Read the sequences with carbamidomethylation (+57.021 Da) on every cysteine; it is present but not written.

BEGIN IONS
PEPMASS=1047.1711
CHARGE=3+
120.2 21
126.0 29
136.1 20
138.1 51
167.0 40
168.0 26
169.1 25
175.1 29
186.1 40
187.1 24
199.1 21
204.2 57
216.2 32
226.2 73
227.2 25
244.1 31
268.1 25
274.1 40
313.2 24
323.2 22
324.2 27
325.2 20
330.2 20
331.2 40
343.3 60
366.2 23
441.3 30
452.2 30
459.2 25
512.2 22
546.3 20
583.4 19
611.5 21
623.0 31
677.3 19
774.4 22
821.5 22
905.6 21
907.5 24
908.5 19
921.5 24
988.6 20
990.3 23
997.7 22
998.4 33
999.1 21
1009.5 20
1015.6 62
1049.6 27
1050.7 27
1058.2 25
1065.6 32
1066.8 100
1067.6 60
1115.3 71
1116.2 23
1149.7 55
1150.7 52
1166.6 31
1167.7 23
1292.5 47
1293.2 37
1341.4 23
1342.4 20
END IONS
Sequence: none found

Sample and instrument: The sample was taken from Homo sapiens. Sample details: material: fresh frozen brain tissue; clinical group: normal brain. Acquired on Orbitrap Fusion Lumos. Fragment masses are of low resolution, good to about 0.5 m/z.